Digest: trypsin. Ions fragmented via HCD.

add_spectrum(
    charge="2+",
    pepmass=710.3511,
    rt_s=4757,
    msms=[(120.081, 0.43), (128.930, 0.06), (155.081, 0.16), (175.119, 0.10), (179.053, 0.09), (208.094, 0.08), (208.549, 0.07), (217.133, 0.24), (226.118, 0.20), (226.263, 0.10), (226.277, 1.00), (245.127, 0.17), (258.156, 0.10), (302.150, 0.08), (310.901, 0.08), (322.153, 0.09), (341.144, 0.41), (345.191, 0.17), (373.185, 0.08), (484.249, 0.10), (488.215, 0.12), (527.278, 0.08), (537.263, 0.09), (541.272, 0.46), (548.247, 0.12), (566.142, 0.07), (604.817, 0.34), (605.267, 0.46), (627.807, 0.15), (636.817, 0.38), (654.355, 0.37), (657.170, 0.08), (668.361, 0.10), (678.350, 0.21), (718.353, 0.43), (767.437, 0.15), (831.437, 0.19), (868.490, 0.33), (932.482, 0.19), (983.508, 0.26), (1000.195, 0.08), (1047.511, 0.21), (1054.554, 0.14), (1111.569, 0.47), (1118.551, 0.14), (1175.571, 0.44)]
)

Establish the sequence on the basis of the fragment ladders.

Converting the precursor at m/z 710.3511 (2+) to neutral mass gives 1418.688 Da.

y-ion series, C-terminus onward, starting at 19.018 (water plus a proton):
y1 175.119: +156.101 = R
y2 322.153: +147.034 = M(+15.99)
y4 548.247: +226.094 = a gap, perhaps E + P
y5 605.267: +57.020 = G
y6 718.353: +113.086 = L/I
y7 831.437: +113.084 = L/I
y8 932.482: +101.045 = T
y9 1047.511: +115.029 = D
y10 1118.551: +71.040 = A
y11 1175.571: +57.020 = G
What is left from the last y ion to MH+: 244.12 = a gap, perhaps F + P, or L/I + M

b series, reading in from the N-terminus, initial value a proton (1.007):
b2 245.127: +244.120 = a gap, perhaps F + P, or L/I + M
b3 302.150: +57.023 = G
b4 373.185: +71.035 = A
b5 488.215: +115.030 = D

Reading, N- to C-terminus: <244.120>GADTLLG<226.094>M[+15.9949]R (unresolved stretches are given as masses). Each L may be isoleucine.

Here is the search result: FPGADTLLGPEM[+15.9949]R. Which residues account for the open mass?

FP accounts for the 244.120 gap (calc. 244.121).
PE accounts for the 226.094 gap (calc. 226.095).
The whole peptide comes to 1418.686 Da, against 1418.688 measured.

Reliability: near certain
Fragment matches:
y11-CH4SO: 1111.569
y5-CH4SO: 541.272
y5: 605.267
y11: 1175.571
imm. F: 120.081
y6: 718.353
internal PGAD: 341.144
y12 2+: 636.817
y6-CH4SO: 654.355
y12-CH4SO 2+: 604.817
y8-CH4SO: 868.490
y9-CH4SO: 983.508
a2: 217.133
precursor-CH4SO 2+: 678.350
y9: 1047.511
internal PGA: 226.118
y7: 831.437
y8: 932.482
a4: 345.191
b2: 245.127
internal PG: 155.081
y7-CH4SO: 767.437
y12-H2O 2+: 627.807
y10: 1118.551
y10-CH4SO: 1054.554
y4: 548.247
b5: 488.215
y2-CH4SO: 258.156
y1: 175.119
y4-CH4SO: 484.249
y2: 322.153
b4: 373.185
b3: 302.150